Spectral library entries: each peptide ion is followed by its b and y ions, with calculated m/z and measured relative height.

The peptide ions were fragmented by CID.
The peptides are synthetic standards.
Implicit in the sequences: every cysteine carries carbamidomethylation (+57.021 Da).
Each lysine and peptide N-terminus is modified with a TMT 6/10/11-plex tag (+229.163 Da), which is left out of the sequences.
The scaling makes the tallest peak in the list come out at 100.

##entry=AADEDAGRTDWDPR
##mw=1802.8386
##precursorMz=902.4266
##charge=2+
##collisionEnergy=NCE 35
Mass  RelativeIntensity  label
272.17  23.0  y2
487.27  4.0  b3
573.28  4.0  y4
616.31  2.0  b4
731.34  10.0  b5
766.84  3.0  b12^2+
802.38  3.0  b6
1073.51  7.0  y9
1188.54  1.0  y10
1231.58  11.0  b10
1317.58  4.0  y11
1532.68  100.0  b12
END

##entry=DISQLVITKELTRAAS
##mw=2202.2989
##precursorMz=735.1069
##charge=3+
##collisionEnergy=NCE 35
Mass  RelativeIntensity  label
248.12  12.5  y3
345.20  62.5  b1
404.23  6.2  y4
458.28  25.0  b2
505.27  18.8  y5
545.31  31.2  b3
552.83  18.8  y8^2+
603.36  37.5  y9^2+
618.36  62.5  y6
659.90  43.7  y10^2+
673.37  100.0  b4
709.43  31.2  y11^2+
728.96  25.0  b9^2+
747.40  12.5  y7
765.97  31.2  y12^2+
786.46  75.0  b5
793.48  100.0  b10^2+
830.00  12.5  y13^2+
850.02  56.3  b11^2+
873.52  56.3  y14^2+
885.52  50.0  b6
900.55  43.7  b12^2+
930.06  56.3  y15^2+
978.60  18.8  b13^2+
998.61  25.0  b7
1014.12  25.0  b14^2+
1104.66  12.5  y8
1205.71  25.0  y9
1318.79  12.5  y10
END

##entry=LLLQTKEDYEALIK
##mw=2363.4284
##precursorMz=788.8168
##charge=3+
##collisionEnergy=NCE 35
Mass  RelativeIntensity  label
301.73  8.8  y3^2+
343.25  19.3  b1
376.28  33.3  y1
401.77  1.8  y5^2+
456.34  15.8  b2
489.36  21.1  y2
569.42  14.0  b3
578.40  10.5  b6^2+
602.44  17.5  y3
605.33  1.8  y8^2+
642.92  19.3  b7^2+
673.48  26.3  y4
697.48  14.0  b4
700.43  100.0  b8^2+
798.53  1.8  b5
802.52  8.8  y5
834.48  12.3  y10^2+
846.48  43.8  b10^2+
882.00  22.8  b11^2+
898.51  14.0  y11^2+
938.55  45.6  b12^2+
955.06  19.3  y12^2+
965.59  47.4  y6
995.09  12.3  b13^2+
1011.60  35.1  y13^2+
1080.61  8.8  y7
1209.66  3.5  y8
END

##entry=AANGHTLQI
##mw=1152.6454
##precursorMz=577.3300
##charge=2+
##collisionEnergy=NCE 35
Mass  RelativeIntensity  label
260.16  8.0  y2
340.69  4.0  b5^2+
373.24  4.0  y3
391.21  16.0  b6^2+
391.71  7.0  y7^2+
447.75  23.0  b7^2+
474.29  3.0  y4
486.29  2.0  b3
511.78  100.0  b8^2+
543.31  3.0  b4
680.37  13.0  b5
781.42  12.0  b6
782.42  4.0  y7
894.50  28.0  b7
END

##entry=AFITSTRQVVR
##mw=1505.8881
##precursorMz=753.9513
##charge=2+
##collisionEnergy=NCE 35
Mass  RelativeIntensity  label
301.21  32.2  b1
448.28  57.1  b2
473.78  7.1  y8^2+
501.31  17.9  y4
503.80  14.3  b7^2+
530.32  10.7  y9^2+
561.36  53.6  b3
567.83  21.4  b8^2+
603.85  25.0  y10^2+
617.36  50.0  b9^2+
657.42  21.4  y5
662.41  25.0  b4
666.90  71.4  b10^2+
845.50  14.3  y7
850.49  10.7  b6
946.54  25.0  y8
1006.59  21.4  b7
1059.63  10.7  y9
1134.65  3.6  b8
1206.70  14.3  y10
1233.72  10.7  b9
1332.78  100.0  b10
END